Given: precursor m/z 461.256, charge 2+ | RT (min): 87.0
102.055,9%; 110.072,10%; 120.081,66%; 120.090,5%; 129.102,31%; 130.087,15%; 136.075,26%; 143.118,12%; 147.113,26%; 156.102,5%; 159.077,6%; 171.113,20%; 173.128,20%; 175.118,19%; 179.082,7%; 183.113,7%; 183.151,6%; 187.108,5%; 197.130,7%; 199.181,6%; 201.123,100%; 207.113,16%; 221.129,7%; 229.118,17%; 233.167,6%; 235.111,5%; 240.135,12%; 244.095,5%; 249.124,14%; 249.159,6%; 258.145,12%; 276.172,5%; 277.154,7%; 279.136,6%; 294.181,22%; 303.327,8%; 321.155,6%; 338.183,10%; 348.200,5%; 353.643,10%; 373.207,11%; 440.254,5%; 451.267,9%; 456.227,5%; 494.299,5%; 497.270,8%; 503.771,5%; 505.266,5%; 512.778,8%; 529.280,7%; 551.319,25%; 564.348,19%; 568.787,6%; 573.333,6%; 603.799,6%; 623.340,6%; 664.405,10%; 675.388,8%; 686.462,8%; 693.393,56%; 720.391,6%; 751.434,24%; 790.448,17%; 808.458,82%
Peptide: DIELIYR
ID confidence: 98%
Mods: none | Share of listed intensity explained: 30% | Precursor neutral mass: 920.497 Da
Explained peaks:
102.055,9% E immonium; 110.072,10% unassigned; 120.081,66% unassigned; 120.090,5% unassigned; 129.102,31% unassigned; 130.087,15% unassigned; 136.075,26% Y immonium; 143.118,12% unassigned; 147.113,26% unassigned; 156.102,5% unassigned; 159.077,6% unassigned; 171.113,20% unassigned; 173.128,20% unassigned; 175.118,19% y1; 179.082,7% unassigned; 183.113,7% unassigned; 183.151,6% unassigned; 187.108,5% unassigned; 197.130,7% unassigned; 199.181,6% unassigned; 201.123,100% a2; 207.113,16% unassigned; 221.129,7% unassigned; 229.118,17% b2; 233.167,6% unassigned; 235.111,5% unassigned; 240.135,12% unassigned; 244.095,5% unassigned; 249.124,14% unassigned; 249.159,6% unassigned; 258.145,12% unassigned; 276.172,5% unassigned; 277.154,7% unassigned; 279.136,6% unassigned; 294.181,22% unassigned; 303.327,8% unassigned; 321.155,6% y2-NH3; 338.183,10% y2; 348.200,5% unassigned; 353.643,10% unassigned; 373.207,11% unassigned; 440.254,5% unassigned; 451.267,9% y3; 456.227,5% unassigned; 494.299,5% unassigned; 497.270,8% unassigned; 503.771,5% unassigned; 505.266,5% unassigned; 512.778,8% unassigned; 529.280,7% unassigned; 551.319,25% unassigned; 564.348,19% y4; 568.787,6% unassigned; 573.333,6% unassigned; 603.799,6% unassigned; 623.340,6% unassigned; 664.405,10% unassigned; 675.388,8% y5-H2O; 686.462,8% unassigned; 693.393,56% y5; 720.391,6% unassigned; 751.434,24% unassigned; 790.448,17% unassigned; 808.458,82% unassigned

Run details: For digestion, trypsin was used. Fragmentation by HCD.